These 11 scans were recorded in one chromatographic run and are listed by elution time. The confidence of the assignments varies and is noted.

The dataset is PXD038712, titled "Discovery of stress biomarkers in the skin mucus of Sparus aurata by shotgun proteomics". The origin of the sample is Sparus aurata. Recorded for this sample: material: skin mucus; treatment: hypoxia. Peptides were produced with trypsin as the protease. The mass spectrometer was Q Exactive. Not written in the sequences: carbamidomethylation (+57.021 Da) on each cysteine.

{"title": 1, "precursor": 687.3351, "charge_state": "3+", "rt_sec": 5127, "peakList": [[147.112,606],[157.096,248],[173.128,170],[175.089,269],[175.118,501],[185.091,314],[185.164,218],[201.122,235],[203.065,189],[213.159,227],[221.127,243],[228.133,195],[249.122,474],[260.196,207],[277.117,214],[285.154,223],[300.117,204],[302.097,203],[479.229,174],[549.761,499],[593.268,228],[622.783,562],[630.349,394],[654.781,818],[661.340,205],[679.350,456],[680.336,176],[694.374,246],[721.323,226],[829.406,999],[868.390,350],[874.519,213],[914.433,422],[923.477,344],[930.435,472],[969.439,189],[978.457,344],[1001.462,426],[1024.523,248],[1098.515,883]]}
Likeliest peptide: NLNHSLPSDLTFQNMNSK (confidence 0.99)
Monoisotopic mass: 2058.9793 Da
Precursor error: +2.0 ppm
Cleavages seen: 9 of 17
Annotation:
147.112: y1
679.350: b6
868.390: y7
978.457: b9
593.268: y5
721.323: y6
661.340: b6-H2O
300.117: PSD internal
228.133: b2
969.439: y8
479.229: b4

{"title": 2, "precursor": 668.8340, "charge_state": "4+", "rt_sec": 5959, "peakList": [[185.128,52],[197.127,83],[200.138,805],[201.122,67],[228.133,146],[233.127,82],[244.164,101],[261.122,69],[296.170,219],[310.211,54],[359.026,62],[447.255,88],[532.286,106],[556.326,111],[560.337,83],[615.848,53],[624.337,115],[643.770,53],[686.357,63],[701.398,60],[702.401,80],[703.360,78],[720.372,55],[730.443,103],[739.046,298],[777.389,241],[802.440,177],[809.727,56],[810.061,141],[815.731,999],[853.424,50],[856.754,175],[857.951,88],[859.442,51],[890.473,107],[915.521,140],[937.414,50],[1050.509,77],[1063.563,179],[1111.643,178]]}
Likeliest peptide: NIDDGTADRPYSHALVAGIDRYPR (confidence 0.90)
Monoisotopic mass: 2671.3103 Da
Precursor error: -1.3 ppm
Cleavages seen: 9 of 23
Annotation:
815.731: y22^3+
200.138: a2
739.046: y20^3+
777.389: y21^3+
296.170: y4^2+
228.133: b2
624.337: y16^3+
857.951: y15^2+
233.127: PY-CO internal
261.122: PY internal
686.357: y18^3+
615.848: y11^2+
185.128: AL internal
859.442: y7-NH3
853.424: y23^3+

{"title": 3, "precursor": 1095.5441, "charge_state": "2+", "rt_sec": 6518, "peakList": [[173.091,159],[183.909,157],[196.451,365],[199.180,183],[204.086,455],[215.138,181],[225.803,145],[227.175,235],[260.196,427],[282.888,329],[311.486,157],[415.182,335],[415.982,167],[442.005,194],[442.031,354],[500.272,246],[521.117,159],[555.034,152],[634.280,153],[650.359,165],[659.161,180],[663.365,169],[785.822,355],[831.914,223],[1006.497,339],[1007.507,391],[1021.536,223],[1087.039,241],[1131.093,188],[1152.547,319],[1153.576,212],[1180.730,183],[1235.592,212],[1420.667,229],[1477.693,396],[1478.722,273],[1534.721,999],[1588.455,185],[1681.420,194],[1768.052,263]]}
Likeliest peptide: IEGDLKGPEVDIEGSEFDIK (confidence 0.90)
Monoisotopic mass: 2189.0740 Da
Precursor error: -0.1 ppm
Cleavages seen: 7 of 19
Annotation:
1534.721: y14
260.196: y2
1477.693: y13
415.182: b4
1152.547: y10
1087.039: precursor-NH3^2+
831.914: y15^2+
1153.576: b11
215.138: a2

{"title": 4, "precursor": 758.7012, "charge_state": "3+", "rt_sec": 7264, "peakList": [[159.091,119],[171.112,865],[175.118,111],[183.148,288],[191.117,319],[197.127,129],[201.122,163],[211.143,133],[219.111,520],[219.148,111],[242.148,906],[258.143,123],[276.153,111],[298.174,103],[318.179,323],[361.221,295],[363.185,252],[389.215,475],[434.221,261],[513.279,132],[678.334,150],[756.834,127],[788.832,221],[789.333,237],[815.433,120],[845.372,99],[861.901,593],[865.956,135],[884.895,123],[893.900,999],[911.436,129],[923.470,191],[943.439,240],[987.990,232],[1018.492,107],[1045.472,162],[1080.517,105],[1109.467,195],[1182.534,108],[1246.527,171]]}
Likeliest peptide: AVAFVPISGWHGDNM[Oxidation]LEASEK (confidence 0.99)
Monoisotopic mass: 2273.0787 Da
Precursor error: +1.4 ppm
Cleavages seen: 11 of 20
Annotation:
893.900: y16^2+
242.148: b3
171.112: b2
861.901: y16-CH4SO^2+
219.111: AF internal
389.215: b4
318.179: VAF internal
191.117: AF-CO internal
361.221: a4
183.148: PI-CO internal
434.221: y4
363.185: y3
943.439: y17^2+
789.333: y14^2+ M+1
788.832: y14^2+
1109.467: y10
1246.527: y11
201.122: IS internal
1045.472: y10-CH4SO
678.334: PISGWH internal
211.143: PI internal
197.127: VP internal
911.436: y17-CH4SO^2+
756.834: y14-CH4SO^2+
258.143: y2-H2O
884.895: y16-H2O^2+
159.091: imm W
276.153: y2
1182.534: y11-CH4SO
298.174: PIS internal
845.372: y15^2+

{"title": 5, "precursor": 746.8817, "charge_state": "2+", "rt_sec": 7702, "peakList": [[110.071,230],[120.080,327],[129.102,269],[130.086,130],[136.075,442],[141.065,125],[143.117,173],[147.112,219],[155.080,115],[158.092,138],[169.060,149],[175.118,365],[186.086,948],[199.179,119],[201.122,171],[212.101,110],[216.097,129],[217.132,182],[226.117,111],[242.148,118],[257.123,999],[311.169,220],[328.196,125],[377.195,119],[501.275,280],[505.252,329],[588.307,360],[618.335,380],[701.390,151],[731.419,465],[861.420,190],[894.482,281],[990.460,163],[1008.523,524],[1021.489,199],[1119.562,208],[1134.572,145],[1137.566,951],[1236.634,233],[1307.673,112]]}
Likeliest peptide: ANAVENYLIQMAR (confidence 0.99)
Monoisotopic mass: 1491.7504 Da
Precursor error: -1.0 ppm
Cleavages seen: 10 of 12
Annotation:
257.123: b3
1137.566: y9
186.086: b2
1008.523: y8
731.419: y6
136.075: imm Y
618.335: y5
175.118: y1
505.252: y4
894.482: y7
1236.634: y10
1119.562: y9-H2O
169.060: b2-NH3
158.092: a2
377.195: y3
242.148: IQ internal
1307.673: y11

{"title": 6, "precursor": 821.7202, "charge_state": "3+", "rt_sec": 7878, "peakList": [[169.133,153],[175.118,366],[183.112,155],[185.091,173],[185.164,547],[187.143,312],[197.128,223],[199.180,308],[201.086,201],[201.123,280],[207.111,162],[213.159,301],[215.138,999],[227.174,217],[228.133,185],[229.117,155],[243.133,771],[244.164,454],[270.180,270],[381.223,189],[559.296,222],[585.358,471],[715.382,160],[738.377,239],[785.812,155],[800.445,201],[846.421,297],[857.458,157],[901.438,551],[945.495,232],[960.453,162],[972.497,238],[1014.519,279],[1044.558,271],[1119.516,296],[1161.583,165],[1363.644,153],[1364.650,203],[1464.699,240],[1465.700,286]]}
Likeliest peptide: LEIDNGDELTSDFLYEEVHPK (confidence 0.90)
Monoisotopic mass: 2462.1489 Da
Precursor error: -4.1 ppm
Cleavages seen: 9 of 20
Annotation:
215.138: a2
243.133: b2
901.438: y7
244.164: y2
1465.700: y12 M+1
1014.519: y8
1464.699: y12
738.377: y6
1364.650: y11 M+1
381.223: y3
1161.583: y9
1363.644: y11

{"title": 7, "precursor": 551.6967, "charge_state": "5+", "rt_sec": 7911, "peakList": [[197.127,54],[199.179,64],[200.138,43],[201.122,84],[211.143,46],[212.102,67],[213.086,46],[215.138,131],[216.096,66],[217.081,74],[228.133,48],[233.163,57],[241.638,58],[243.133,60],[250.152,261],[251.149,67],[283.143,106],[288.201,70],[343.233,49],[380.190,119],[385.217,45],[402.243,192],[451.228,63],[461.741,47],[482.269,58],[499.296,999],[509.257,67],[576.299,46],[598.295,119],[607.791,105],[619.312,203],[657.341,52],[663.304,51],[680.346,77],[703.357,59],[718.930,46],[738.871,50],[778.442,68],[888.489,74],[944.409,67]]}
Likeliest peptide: LEHLSVSHNSLTTLHGELSSLPNLR (confidence 0.90)
Monoisotopic mass: 2753.4460 Da
Precursor error: +0.4 ppm
Cleavages seen: 8 of 24
Annotation:
499.296: y4
250.152: y4^2+
619.312: b17^3+
402.243: y3
215.138: a2
380.190: b3
201.122: LS internal
288.201: y2
212.102: PN internal
251.149: HL internal
509.257: b9^2+
243.133: b2
241.638: y4-NH3^2+
482.269: y4-NH3
228.133: NL internal
576.299: b16^3+
211.143: LP internal
385.217: y3-NH3
200.138: NL-CO internal

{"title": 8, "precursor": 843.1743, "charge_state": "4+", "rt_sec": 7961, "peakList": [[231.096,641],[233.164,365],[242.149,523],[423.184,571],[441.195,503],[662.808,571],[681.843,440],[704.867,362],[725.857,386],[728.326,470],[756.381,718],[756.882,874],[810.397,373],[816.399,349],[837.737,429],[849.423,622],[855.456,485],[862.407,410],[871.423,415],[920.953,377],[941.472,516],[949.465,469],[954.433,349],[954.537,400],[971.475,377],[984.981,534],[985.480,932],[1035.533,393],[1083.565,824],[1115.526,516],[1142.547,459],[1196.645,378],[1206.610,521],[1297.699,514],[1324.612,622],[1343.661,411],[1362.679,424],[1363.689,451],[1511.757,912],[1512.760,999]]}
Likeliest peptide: IAHSPLTICFPEYTGPNKYEEAQAYIQTK (confidence 0.60)
Annotation:
1512.760: b13-H2O M+1
1511.757: b13-H2O
756.882: b13-H2O^2+ M+1
756.381: b13-H2O^2+
1115.526: y19^2+
1343.661: y11
920.953: y16^2+

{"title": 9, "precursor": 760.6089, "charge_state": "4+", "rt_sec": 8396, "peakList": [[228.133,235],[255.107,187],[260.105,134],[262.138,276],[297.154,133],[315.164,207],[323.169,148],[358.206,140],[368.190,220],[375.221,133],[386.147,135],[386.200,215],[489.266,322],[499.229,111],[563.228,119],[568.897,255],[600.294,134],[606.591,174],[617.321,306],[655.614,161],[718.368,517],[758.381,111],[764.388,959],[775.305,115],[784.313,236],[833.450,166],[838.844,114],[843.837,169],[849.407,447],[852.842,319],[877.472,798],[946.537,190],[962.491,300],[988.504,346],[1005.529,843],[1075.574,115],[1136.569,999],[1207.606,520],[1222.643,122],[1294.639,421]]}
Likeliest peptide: ELHEDEEFHQSDAHIFIIMGASGDLAK (confidence 0.90)
Monoisotopic mass: 3038.4080 Da
Precursor error: -0.5 ppm
Cleavages seen: 7 of 26
Annotation:
718.368: y8
849.407: y9
852.842: b14^2+
962.491: y10
568.897: b14^3+
784.313: b13^2+
606.591: b15^3+
843.837: b14-H2O^2+
655.614: b16^3+
260.105: MGA internal
1222.643: y12
1075.574: y11
775.305: b13-H2O^2+

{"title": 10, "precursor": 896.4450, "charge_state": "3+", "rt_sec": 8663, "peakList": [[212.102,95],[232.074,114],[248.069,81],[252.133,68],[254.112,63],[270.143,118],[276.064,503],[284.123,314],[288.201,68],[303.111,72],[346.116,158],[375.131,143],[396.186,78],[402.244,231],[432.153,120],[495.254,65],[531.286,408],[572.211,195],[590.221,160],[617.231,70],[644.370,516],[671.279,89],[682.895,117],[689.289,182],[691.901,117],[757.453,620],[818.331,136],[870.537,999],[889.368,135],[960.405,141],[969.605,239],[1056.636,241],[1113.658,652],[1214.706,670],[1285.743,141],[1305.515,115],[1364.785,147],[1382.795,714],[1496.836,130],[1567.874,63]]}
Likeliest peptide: DCVGSAVEAACANPATGSVILLENLR (confidence 0.99)
Monoisotopic mass: 2686.3055 Da
Precursor error: +2.9 ppm
Cleavages seen: 22 of 25
Annotation:
870.537: y7
1382.795: y13
1214.706: y11
1113.658: y10
757.453: y6
644.370: y5
276.064: b2
531.286: y4
1056.636: y9
969.605: y8
402.244: y3
572.211: b6-H2O
689.289: b7
590.221: b6
346.116: CAN internal
1364.785: y13-H2O
375.131: b3
960.405: b10
1285.743: y12
818.331: b8
889.368: b9
1496.836: y14
432.153: b4
270.143: PAT internal
691.901: y13^2+
682.895: y13-H2O^2+
1305.515: b13
232.074: AC internal
212.102: NP internal
671.279: b7-H2O
248.069: a2
303.111: AAC internal
288.201: y2
252.133: PAT-H2O internal
1567.874: y15

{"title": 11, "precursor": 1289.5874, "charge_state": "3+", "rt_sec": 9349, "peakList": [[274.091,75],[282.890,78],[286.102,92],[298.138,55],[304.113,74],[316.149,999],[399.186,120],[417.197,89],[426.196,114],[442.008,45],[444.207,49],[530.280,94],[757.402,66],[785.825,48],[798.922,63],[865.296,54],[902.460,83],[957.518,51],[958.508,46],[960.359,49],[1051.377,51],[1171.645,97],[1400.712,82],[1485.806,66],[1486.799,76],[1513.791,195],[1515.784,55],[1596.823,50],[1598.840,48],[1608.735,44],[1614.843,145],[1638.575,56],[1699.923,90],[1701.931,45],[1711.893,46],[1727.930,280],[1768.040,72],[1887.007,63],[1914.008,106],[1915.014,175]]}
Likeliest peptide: DSTLIMQLLRDNLTLWTSDSCQADGEDSEQQPAE (confidence 0.90)
Monoisotopic mass: 3865.7258 Da
Precursor error: +3.8 ppm
Cleavages seen: 12 of 33
Annotation:
316.149: y3
1727.930: b15
1513.791: b13
1915.014: b16 M+1
1614.843: b14
399.186: b4-H2O
426.196: y4-H2O
1914.008: b16
1171.645: b10
530.280: b5
286.102: b3-H2O
1699.923: a15
417.197: b4
902.460: b8
1400.712: b12
1486.799: a13 M+1
304.113: b3
1485.806: a13
757.402: b13^2+
798.922: b14-H2O^2+
298.138: y3-H2O
1596.823: b14-H2O
444.207: y4